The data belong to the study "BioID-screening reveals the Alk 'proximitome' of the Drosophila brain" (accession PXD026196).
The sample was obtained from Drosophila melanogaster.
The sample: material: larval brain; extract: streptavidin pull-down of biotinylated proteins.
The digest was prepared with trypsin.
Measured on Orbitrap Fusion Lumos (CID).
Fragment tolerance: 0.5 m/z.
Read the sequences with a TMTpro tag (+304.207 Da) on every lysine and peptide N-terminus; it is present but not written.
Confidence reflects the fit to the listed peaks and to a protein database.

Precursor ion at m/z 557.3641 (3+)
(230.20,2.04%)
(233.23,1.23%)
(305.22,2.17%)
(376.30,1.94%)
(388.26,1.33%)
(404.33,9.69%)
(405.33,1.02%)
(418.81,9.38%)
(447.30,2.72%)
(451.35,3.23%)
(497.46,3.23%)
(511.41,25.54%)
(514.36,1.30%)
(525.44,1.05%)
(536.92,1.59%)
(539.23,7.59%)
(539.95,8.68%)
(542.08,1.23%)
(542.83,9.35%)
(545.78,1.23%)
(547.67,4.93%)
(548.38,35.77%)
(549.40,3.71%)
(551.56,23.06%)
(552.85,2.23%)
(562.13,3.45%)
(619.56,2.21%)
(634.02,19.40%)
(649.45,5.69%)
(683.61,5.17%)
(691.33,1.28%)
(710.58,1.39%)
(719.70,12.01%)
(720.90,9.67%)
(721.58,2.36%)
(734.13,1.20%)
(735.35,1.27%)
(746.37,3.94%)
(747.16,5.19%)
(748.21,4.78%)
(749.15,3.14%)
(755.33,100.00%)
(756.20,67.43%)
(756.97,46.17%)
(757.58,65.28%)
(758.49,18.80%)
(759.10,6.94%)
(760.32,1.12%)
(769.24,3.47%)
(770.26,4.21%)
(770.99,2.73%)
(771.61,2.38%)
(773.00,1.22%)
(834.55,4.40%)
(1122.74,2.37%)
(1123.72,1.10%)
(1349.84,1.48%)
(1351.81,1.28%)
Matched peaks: 404.33 b1, 405.33 b1 M+1, 418.81 b2++, 447.30 b3++, 451.35 y1, 511.41 b4++, 548.38 y2, 549.40 y2 M+1, 551.56 precursor-H2O+++, 552.85 b5-H2O++, 562.13 b5++, 634.02 y6++, 649.45 y3, 834.55 y5, 1122.74 b5, 1123.72 b5 M+1
Peptide matches:
  VKGQTPK - 0.99
Chemical formula: C57[13C]21H135N13[15N]6O19 | Monoisotopic mass: 1669.0708 Da | Precursor error: -0.2 ppm | Explained intensity: 26% | Backbone bonds with an ion: 6 of 6 | Source protein: RH08962p (RpS30, Q7JYY0) | Location: 99-105 | Species: Drosophila melanogaster | Observed mass: 1669.070 Da | Stretches of unproven order: none